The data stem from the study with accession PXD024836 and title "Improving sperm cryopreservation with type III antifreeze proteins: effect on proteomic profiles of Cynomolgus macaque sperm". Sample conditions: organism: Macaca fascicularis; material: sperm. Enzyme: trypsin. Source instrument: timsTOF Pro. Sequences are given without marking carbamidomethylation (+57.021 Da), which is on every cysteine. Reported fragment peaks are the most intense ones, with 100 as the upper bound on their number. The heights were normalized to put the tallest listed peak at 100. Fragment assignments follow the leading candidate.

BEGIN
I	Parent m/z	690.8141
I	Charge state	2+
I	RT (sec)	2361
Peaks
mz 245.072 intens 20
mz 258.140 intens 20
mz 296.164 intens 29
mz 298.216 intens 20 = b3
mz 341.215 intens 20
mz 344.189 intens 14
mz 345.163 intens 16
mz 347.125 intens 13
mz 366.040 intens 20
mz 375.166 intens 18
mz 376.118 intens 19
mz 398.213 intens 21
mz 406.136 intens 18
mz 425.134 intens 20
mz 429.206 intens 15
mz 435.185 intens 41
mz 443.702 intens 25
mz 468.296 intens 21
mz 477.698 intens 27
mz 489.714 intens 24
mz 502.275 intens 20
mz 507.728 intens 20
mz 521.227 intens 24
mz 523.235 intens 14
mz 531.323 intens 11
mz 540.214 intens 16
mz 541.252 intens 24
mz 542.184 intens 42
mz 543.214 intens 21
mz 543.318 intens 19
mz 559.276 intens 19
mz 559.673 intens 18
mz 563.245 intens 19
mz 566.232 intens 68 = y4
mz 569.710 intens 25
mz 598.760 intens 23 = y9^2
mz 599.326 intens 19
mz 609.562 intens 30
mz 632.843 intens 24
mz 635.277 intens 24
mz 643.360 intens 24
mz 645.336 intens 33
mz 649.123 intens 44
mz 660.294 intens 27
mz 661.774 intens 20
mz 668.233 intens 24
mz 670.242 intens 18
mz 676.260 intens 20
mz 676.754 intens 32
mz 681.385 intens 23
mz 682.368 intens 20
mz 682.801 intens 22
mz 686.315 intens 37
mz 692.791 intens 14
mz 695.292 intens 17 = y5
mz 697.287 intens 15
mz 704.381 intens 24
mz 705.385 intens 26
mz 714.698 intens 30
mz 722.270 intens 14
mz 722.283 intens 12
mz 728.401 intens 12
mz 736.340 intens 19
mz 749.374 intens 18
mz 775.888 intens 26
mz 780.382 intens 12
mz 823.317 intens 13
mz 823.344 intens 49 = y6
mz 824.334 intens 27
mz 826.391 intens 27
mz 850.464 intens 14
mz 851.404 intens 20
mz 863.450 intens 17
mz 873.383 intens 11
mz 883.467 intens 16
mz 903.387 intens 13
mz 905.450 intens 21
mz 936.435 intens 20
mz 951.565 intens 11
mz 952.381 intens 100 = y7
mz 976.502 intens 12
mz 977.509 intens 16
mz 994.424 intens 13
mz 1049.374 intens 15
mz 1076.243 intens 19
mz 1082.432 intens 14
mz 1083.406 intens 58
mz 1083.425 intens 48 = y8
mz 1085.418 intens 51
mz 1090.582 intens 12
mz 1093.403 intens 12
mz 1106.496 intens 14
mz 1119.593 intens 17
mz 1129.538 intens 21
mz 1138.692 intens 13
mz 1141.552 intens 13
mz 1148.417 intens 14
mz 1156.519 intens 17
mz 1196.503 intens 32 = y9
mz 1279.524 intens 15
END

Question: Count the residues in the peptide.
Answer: The peptide has 11 residues.

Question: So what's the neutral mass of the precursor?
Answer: First m/z − 1.00728, then × 2: 1379.614 Da.

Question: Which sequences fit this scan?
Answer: LALMEQEMMER (prob. 0.99)

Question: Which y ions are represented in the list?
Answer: y4, y5, y6, y7, y8 and y9.

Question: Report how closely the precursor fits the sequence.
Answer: The mass error is -8.0 ppm, as the calculated m/z is 690.8196.

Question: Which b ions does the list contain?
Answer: b3.

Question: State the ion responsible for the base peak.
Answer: Ion y7 is the peak at m/z 952.381: the last 7 residues (EQEMMER), charge 1+.